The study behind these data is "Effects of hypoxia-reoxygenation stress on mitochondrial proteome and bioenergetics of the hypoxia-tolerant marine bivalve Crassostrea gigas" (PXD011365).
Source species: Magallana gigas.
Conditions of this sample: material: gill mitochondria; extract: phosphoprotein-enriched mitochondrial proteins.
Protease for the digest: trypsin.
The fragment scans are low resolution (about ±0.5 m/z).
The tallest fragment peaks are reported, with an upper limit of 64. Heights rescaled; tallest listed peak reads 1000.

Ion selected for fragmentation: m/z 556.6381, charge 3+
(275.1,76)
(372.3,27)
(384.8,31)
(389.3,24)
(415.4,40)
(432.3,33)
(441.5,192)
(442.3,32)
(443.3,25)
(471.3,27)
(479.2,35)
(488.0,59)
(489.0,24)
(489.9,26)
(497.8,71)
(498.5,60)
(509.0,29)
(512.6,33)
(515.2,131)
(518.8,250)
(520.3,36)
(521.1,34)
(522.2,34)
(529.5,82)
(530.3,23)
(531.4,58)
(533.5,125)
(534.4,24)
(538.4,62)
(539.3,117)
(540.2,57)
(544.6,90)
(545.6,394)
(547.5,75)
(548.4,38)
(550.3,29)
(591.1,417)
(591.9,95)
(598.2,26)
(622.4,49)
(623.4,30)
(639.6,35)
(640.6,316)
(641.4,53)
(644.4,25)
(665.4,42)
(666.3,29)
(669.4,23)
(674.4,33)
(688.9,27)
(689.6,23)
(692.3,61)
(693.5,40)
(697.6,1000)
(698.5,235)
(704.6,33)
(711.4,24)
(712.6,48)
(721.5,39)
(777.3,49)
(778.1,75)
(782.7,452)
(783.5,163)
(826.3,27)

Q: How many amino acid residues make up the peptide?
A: 14 residues in total.

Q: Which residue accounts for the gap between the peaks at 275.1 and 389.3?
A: Observed difference: 114.2. Matching residue: asparagine (N). Residue mass: 114.0.

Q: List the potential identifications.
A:
1) NC[+57.0215]NVDAILQLVRPR, high

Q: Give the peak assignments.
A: 441.5 (y7²⁺); 533.5 (y9²⁺); 591.1 (y10²⁺); 697.6 (y12²⁺); 518.8 (y13³⁺); 275.1 (b2); 389.3 (b3); 674.4 (b6); 515.2 (b9²⁺); 640.6 (y5 or y11²⁺)

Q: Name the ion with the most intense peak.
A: Identity of m/z 697.6: y12²⁺ - the last 12 residues (NVDAILQLVRPR), charge 2+.

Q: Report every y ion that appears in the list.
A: y7, y9, y10, y12 and y13.